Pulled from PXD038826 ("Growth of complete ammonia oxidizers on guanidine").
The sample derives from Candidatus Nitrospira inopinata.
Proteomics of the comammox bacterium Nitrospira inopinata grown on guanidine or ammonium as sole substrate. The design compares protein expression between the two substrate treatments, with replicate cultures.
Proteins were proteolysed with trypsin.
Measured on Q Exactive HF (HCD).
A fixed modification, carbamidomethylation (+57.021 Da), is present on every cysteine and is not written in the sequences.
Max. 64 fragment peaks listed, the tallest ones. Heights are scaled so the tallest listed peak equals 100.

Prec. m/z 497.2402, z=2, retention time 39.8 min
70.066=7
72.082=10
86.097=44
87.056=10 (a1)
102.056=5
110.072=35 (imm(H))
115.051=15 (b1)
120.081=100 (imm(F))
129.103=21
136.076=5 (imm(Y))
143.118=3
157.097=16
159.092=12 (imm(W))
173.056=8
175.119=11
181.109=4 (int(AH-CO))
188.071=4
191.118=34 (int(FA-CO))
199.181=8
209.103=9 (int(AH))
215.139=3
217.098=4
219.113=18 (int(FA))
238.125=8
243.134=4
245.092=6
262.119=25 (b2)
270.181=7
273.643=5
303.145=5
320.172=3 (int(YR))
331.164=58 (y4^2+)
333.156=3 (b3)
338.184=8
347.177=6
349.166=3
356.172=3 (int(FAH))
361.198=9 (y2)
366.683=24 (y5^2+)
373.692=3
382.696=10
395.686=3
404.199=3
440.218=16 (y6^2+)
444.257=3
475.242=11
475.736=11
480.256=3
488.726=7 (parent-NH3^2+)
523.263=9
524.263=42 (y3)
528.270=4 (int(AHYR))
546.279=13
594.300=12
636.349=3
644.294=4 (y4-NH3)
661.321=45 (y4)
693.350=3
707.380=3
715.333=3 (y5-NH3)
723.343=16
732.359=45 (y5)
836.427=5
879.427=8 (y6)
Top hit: [Carbamyl]-AFAHYRW, highly likely
PTMs: carbamylation on the N-terminus
Chemical formula: C48H60N14O10
Theoretical neutral mass: 992.4617 Da
Precursor mass error: +4.2 ppm
Matched intensity: 64%
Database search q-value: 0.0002
From protein: Small ribosomal subunit protein uS7 (rpsG, A0A0S4KQJ0)
Protein's organism: Candidatus Nitrospira